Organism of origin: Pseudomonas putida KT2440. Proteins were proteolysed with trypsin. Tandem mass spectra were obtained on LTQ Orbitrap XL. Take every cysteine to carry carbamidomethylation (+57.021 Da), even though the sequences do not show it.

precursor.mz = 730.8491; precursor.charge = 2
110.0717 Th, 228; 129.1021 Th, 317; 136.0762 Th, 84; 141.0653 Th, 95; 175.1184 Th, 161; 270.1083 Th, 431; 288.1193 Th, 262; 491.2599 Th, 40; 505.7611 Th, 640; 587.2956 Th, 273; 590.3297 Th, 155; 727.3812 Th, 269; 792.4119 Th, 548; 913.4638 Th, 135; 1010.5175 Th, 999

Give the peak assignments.
- y1+ +R, 175.1184
- y4+ +QST, 491.2599
- y5+ +V, 590.3297
- y6+ +H, 727.3812
- y7+ +W, 913.4638
- y8+ +P, 1010.5175
- y8++, 505.7611
- y9++ +Y, 587.2956
- b3+ +GTE, 288.1193
- b2-H2O+, 141.0653
- b3-H2O+, 270.1083
- immonium H, 110.0717
- immonium Y, 136.0762

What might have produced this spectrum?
{"GTEYPWHVQSTR": 0.99}

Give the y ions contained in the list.
y1, y4, y5, y6, y7, y8 and y9.